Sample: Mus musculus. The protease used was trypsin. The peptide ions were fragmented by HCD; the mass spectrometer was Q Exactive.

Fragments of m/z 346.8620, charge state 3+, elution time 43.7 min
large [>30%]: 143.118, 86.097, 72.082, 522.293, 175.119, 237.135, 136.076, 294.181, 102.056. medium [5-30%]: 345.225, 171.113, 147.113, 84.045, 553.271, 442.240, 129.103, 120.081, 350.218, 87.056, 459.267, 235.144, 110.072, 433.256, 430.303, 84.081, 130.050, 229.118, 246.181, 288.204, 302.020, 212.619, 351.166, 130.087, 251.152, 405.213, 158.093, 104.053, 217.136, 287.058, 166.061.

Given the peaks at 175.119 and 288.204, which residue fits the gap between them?
The two peaks differ by 113.085; this matches leucine or isoleucine (L/I), residue mass 113.084.

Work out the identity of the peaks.
y1 (175.119), y2 (288.204), y3 (345.225), y4 (459.267), b2 (237.135), b3 (350.218), y1-NH3 (158.093), y4-NH3 (442.240), b4-H2O (433.256), Imm-V (72.082), Imm-E-H2O (84.045), Imm-L/I (86.097), Imm-N (87.056), Imm-E (102.056), Imm-H (110.072)

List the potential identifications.
VHLTENGLR
ID confidence: high, 99%

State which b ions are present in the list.
b2 and b3.

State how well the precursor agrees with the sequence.
Referenced to the computed m/z of 346.8612, the error is +2.3 ppm.